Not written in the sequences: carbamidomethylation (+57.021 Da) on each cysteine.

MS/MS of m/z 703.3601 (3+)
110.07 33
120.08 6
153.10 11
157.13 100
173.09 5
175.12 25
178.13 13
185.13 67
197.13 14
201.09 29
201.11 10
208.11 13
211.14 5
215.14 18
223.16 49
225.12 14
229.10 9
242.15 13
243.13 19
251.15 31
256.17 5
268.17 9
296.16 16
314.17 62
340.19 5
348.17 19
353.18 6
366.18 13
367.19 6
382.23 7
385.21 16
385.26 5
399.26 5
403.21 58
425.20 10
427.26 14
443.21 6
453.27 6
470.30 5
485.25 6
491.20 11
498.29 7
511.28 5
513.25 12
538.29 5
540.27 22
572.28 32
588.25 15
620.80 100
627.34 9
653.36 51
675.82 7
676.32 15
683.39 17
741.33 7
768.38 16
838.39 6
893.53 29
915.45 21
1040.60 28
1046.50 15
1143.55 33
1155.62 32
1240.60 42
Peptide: AIELAELQPPMFDLHPMR
Probability: 99%
Calculated mass: 2107.0595 Da; Error: -0.5 ppm; Intensity explained: 78%; Backbone bonds with an ion: 14 of 17; Taxon: Homo sapiens; Residues whose order the peaks leave open: A1-I2, L7-Q8, P16-M17
Fragment matches: {"immonium H": 110.07, "immonium F": 120.08, "a2": 157.13, "int AE-CO": 173.09, "y1": 175.12, "b2": 185.13, "int AE": 201.09, "int PM-CO": 201.11, "int IE-CO": 215.14, "int LH-CO": 223.16, "int IE-H2O": 225.12, "int PM": 229.10, "int LQ": 242.15, "int IE": 243.13, "int LH": 251.15, "b3-H2O": 296.16, "b3": 314.17, "int DLH": 366.18, "a4": 399.26, "y3": 403.21, "b4": 427.26, "int ELAE": 443.21, "a5": 470.30, "int PMFD": 491.20, "b5": 498.29, "int FDLH": 513.25, "y4": 540.27, "y9++": 572.28, "int PPMFD": 588.25, "y10++": 620.80, "b6": 627.34, "y5": 653.36, "y11-H2O++": 675.82, "y11-NH3++": 676.32, "int PMFDLH": 741.33, "y6": 768.38, "y7": 915.45, "y8": 1046.50, "y9": 1143.55, "y10": 1240.60}

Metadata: Source organism: Homo sapiens. Fragmentation = HCD.